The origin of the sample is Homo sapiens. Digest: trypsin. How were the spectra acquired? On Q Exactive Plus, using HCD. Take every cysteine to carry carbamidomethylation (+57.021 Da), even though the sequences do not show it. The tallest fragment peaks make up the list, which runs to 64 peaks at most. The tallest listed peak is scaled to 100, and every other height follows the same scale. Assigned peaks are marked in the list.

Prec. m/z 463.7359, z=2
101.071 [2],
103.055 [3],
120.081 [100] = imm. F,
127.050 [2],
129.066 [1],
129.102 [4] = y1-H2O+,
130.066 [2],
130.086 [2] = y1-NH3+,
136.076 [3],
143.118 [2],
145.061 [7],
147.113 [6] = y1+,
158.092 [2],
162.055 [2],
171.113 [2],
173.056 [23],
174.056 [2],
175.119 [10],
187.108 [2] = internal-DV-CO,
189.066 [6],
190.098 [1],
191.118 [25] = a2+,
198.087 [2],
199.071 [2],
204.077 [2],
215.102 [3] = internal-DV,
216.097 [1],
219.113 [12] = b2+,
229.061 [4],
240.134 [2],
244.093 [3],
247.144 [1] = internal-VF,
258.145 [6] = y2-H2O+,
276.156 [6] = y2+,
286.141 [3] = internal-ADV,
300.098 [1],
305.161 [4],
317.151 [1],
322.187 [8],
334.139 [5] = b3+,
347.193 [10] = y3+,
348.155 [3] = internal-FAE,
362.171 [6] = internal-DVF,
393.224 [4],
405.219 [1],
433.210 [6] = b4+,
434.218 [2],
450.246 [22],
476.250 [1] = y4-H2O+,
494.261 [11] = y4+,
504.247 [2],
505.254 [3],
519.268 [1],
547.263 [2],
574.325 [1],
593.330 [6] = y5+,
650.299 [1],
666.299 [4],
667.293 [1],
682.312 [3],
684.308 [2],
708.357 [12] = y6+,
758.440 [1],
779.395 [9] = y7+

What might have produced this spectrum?
  FADVFAEK (0.99)

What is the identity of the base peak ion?
The ion imm. F accounts for m/z 120.081: the immonium ion of phenylalanine.

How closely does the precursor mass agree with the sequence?
The calculated m/z equals 463.7345; accordingly, the error equals +2.9 ppm.

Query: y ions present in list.
y1, y2, y3, y4, y5, y6 and y7.

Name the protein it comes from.
Alpha-methylacyl-CoA racemase (AMACR, Q9UHK6), residues 271 to 278.